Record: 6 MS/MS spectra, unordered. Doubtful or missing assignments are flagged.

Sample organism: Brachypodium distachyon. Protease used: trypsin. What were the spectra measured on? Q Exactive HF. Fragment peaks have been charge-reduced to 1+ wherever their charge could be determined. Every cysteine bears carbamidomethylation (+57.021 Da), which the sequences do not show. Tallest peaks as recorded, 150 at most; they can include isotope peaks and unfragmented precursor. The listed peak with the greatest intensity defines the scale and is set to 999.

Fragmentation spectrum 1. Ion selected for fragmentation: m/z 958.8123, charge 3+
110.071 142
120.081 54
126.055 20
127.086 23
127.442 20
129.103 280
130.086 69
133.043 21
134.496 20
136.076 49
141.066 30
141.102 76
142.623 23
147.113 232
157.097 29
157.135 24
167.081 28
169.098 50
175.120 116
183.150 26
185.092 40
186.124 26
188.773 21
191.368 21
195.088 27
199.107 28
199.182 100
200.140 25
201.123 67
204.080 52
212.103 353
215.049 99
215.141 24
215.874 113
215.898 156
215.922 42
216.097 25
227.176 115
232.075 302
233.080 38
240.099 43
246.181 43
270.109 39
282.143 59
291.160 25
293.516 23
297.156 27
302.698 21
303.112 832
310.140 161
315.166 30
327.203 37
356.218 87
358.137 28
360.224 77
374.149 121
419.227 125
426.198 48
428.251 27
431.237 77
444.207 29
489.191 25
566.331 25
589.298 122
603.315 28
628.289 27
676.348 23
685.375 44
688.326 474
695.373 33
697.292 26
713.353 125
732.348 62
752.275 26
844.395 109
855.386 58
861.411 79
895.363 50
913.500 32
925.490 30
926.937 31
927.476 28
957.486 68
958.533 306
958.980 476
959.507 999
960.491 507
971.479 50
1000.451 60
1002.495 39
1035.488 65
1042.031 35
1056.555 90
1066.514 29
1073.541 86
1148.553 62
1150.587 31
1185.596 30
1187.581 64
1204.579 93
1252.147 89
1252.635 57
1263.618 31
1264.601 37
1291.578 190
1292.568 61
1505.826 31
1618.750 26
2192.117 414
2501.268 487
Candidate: ACAAPPDPAVYDRPVIGIVSHPGDGASGK (90%)
Elemental formula: C125H196N36O40S
Cleavages seen: 6 of 28
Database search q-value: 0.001
Stretches of unproven order: A1-C2, P5-H21, P22-D24, G25-G28
Assignments:
m/z 110.071: Imm-H
m/z 129.103: y1-H2O
m/z 130.086: y1-NH3
m/z 133.043: Imm-C(cam)
m/z 136.076: Imm-Y
m/z 147.113: y1
m/z 186.124: y2-H2O
m/z 204.080: a2
m/z 216.097: int GAS
m/z 232.075: b2
m/z 233.080: b2 isotope
m/z 270.109: int PGD
m/z 303.112: b3
m/z 310.140: int PPD
m/z 374.149: b4
m/z 419.227: y5
m/z 688.326: y8
m/z 2501.268: y25

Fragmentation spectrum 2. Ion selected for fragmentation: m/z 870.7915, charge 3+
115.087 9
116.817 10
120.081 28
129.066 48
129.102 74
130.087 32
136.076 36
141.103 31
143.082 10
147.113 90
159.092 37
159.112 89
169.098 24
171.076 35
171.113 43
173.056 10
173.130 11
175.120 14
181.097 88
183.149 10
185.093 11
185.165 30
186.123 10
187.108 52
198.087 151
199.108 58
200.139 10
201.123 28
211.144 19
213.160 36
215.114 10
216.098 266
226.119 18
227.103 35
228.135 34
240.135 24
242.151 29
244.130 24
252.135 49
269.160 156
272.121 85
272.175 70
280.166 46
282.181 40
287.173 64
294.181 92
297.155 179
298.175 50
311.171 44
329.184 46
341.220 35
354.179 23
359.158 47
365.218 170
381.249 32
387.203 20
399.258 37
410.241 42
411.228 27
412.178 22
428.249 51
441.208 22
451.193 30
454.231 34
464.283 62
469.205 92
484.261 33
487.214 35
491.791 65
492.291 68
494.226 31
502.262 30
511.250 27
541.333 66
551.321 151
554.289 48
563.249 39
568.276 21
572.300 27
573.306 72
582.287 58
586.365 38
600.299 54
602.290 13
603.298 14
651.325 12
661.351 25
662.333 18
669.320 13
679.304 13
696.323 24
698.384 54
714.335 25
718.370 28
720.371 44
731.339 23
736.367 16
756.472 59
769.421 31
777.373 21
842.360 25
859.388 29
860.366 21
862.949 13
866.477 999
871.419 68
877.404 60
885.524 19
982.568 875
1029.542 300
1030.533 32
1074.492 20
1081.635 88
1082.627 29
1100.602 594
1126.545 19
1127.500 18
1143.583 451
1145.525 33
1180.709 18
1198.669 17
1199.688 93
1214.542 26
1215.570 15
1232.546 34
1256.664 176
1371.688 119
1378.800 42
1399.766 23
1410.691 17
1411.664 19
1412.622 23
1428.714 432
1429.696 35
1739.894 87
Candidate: WISSQGADTGAASPTVVPEGLGLVAAR (60%)
Assignments:
m/z 159.092: Imm-W
m/z 175.120: y1
m/z 272.175: a2
m/z 387.203: b3
m/z 491.791: y10²⁺
m/z 492.291: y10²⁺ isotope
m/z 586.365: y6
m/z 602.290: b5
m/z 756.472: y8
m/z 885.524: y9
m/z 982.568: y10
m/z 1074.492: b11
m/z 1081.635: y11
m/z 1127.500: b12-H2O
m/z 1145.525: b12
m/z 1180.709: y12
m/z 1214.542: b13-H2O
m/z 1232.546: b13
m/z 1378.800: y14
m/z 1412.622: b15-H2O

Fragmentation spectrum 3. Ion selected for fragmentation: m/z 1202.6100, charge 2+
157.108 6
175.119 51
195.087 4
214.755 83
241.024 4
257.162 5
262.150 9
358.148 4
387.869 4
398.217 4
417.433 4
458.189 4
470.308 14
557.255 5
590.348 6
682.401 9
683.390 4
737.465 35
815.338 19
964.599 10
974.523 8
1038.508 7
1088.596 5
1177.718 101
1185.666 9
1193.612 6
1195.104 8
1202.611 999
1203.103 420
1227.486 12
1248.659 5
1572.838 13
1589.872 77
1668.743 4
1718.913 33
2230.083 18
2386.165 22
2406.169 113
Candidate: AAGEEVEEPEADVNARPAVPVVR (90%)
Elemental formula: C102H166N30O37
Cleavages seen: 10 of 22
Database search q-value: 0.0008
Stretches of unproven order: A1-E5, P9-E10, A11-D12, V13-N14, A15-R16, P17-V19, P20-V22
Assignments:
m/z 157.108: y1-H2O
m/z 175.119: y1
m/z 257.162: y2-NH3
m/z 458.189: b5
m/z 470.308: y4
m/z 557.255: b6
m/z 682.401: y13²⁺
m/z 737.465: y7
m/z 815.338: b8
m/z 964.599: y9
m/z 1177.718: y11
m/z 1193.612: parent-H2O²⁺
m/z 1202.611: parent²⁺
m/z 1203.103: parent²⁺ isotope
m/z 1227.486: b12
m/z 1572.838: y15-NH3
m/z 1589.872: y15
m/z 1718.913: y16
m/z 2230.083: b22

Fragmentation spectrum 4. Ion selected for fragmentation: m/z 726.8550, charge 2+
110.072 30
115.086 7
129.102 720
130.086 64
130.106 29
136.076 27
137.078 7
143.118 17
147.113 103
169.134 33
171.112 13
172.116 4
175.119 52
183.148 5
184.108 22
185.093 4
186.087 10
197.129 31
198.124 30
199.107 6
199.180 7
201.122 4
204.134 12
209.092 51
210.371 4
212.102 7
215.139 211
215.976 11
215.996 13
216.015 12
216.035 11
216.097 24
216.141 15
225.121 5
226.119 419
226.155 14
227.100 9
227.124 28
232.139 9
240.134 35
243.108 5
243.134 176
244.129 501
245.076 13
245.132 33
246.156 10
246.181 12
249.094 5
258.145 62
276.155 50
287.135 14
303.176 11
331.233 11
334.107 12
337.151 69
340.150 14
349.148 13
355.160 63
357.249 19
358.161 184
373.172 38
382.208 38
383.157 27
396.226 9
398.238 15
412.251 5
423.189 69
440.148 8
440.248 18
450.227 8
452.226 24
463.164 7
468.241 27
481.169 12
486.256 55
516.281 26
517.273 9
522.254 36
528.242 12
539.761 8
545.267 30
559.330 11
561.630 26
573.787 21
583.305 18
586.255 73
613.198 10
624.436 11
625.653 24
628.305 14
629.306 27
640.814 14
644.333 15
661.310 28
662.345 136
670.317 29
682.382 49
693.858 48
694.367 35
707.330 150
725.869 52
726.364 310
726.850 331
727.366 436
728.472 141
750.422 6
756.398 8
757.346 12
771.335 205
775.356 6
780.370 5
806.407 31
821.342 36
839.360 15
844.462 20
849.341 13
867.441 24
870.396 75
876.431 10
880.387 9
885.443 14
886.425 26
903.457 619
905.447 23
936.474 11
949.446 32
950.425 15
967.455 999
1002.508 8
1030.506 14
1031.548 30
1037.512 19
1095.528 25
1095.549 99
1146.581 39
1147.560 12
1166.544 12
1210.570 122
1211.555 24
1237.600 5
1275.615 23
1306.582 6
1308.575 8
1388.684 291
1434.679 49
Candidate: LEDKPVGQYM[Oxidation]EK (99%)
Elemental formula: C63H101N15O22S
Cleavages seen: 10 of 11
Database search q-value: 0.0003
Stretches of unproven order: G7-Q8
Assignments:
m/z 129.102: y1-H2O
m/z 130.086: y1-NH3
m/z 130.106: y1-H2O isotope
m/z 136.076: Imm-Y
m/z 137.078: Imm-Y isotope
m/z 147.113: y1
m/z 215.139: a2
m/z 225.121: b2-H2O
m/z 243.134: b2
m/z 258.145: y2-H2O
m/z 276.155: y2
m/z 340.150: b3-H2O
m/z 349.148: int GQY
m/z 355.160: int EDK-H2O
m/z 358.161: b3
m/z 373.172: int EDK
m/z 382.208: int PVGQ
m/z 423.189: y3
m/z 440.148: int YM[Oxidation]E
m/z 440.248: int DKPV
m/z 468.241: b4-H2O
m/z 486.256: b4
m/z 522.254: y4-CH4SO
m/z 539.761: y9-NH3²⁺
m/z 583.305: b5
m/z 586.255: y4
m/z 661.310: y11-H2O²⁺
m/z 670.317: y11²⁺
m/z 682.382: b6
m/z 726.850: parent²⁺
m/z 771.335: y6
m/z 806.407: y7-CH4SO
m/z 870.396: y7
m/z 903.457: y8-CH4SO
m/z 949.446: y8-H2O
m/z 950.425: y8-NH3
m/z 967.455: y8
m/z 1030.506: b9
m/z 1031.548: y9-CH4SO
m/z 1095.549: y9
m/z 1146.581: y10-CH4SO
m/z 1210.570: y10
m/z 1275.615: y11-CH4SO
m/z 1306.582: b11

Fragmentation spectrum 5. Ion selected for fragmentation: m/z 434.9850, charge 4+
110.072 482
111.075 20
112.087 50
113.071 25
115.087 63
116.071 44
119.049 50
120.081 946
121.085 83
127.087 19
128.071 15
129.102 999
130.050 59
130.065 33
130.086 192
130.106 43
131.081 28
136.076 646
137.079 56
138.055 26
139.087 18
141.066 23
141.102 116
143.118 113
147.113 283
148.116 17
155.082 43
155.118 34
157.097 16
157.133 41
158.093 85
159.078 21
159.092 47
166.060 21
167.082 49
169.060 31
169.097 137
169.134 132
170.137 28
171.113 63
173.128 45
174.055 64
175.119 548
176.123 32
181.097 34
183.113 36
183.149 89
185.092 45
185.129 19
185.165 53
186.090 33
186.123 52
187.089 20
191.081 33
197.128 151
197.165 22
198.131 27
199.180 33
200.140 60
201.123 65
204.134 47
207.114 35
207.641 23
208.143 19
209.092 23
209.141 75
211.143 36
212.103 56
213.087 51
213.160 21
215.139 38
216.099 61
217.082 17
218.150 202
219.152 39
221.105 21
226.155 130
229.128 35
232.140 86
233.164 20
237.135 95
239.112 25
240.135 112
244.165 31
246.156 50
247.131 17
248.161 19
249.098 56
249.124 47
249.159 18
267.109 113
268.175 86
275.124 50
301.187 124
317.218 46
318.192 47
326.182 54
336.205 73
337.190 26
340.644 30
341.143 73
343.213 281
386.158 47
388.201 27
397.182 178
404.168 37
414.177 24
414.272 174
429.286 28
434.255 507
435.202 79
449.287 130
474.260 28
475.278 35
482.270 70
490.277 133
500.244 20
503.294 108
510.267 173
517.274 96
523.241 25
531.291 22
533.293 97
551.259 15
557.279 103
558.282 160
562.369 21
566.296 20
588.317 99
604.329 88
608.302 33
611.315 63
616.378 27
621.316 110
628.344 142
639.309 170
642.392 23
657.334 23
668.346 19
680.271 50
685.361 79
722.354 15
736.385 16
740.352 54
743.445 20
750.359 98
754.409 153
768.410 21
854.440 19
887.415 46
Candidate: EERLETPKPNEPVAK (90%)
Elemental formula: C75H125N21O26
Cleavages seen: 6 of 14
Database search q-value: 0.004
Stretches of unproven order: E1-T6, P7-K8, P9-E11
Assignments:
m/z 112.087: Imm-R-NH3
m/z 129.102: y1-H2O
m/z 130.086: y1-NH3
m/z 147.113: y1
m/z 148.116: y1 isotope
m/z 200.140: y2-H2O
m/z 201.123: y2-NH3
m/z 207.641: y4²⁺
m/z 218.150: y2
m/z 219.152: y2 isotope
m/z 317.218: y3
m/z 397.182: b3-H2O
m/z 414.272: y4
m/z 490.277: y9²⁺
m/z 510.267: b4-H2O
m/z 639.309: b5-H2O
m/z 740.352: b6-H2O
m/z 754.409: y7

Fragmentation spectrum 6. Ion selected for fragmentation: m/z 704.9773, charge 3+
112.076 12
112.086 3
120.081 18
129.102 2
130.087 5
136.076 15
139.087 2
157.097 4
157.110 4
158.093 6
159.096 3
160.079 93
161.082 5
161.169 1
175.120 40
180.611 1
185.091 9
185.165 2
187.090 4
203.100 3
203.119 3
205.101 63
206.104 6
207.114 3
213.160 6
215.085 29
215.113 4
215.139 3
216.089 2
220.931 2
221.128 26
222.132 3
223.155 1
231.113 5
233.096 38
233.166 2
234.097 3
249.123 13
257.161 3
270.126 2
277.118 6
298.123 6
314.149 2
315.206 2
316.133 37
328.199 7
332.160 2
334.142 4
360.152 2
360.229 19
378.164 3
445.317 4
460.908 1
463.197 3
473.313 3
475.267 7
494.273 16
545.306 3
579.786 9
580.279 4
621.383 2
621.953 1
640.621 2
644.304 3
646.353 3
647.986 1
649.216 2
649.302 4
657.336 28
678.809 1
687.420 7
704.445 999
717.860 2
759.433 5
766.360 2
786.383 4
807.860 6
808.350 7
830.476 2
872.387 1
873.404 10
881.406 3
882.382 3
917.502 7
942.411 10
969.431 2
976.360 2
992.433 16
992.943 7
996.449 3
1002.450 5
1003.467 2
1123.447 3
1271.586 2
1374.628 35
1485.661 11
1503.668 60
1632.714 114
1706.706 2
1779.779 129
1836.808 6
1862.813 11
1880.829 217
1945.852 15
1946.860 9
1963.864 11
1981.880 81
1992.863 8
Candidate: MTTFEESERESEYGYVR (99%)
Elemental formula: C90H133N23O34S
Cleavages seen: 14 of 16
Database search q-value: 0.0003
Stretches of unproven order: G14-V16
Assignments:
m/z 112.086: Imm-R-NH3
m/z 120.081: Imm-F
m/z 136.076: Imm-Y
m/z 157.110: y1-H2O
m/z 158.093: y1-NH3
m/z 175.120: y1
m/z 205.101: a2
m/z 206.104: a2 isotope
m/z 215.085: b2-H2O
m/z 216.089: b2-H2O isotope
m/z 221.128: int TF-CO
m/z 222.132: int TF-CO isotope
m/z 231.113: int TF-H2O
m/z 233.096: b2
m/z 234.097: b2 isotope
m/z 249.123: int TF
m/z 257.161: y2-NH3
m/z 277.118: int FE
m/z 316.133: b3-H2O
m/z 334.142: b3
m/z 360.152: int TFE-H2O
m/z 378.164: int TFE
m/z 463.197: b4-H2O
m/z 494.273: y4
m/z 579.786: y9²⁺
m/z 644.304: y10²⁺
m/z 657.336: y5
m/z 678.809: y11-H2O²⁺
m/z 786.383: y6
m/z 807.860: y13-H2O²⁺
m/z 808.350: y13-NH3²⁺
m/z 873.404: y7
m/z 1002.450: y8
m/z 1374.628: y11
m/z 1485.661: y12-H2O
m/z 1503.668: y12
m/z 1632.714: y13
m/z 1779.779: y14
m/z 1862.813: y15-H2O
m/z 1880.829: y15
m/z 1963.864: y16-H2O
m/z 1981.880: y16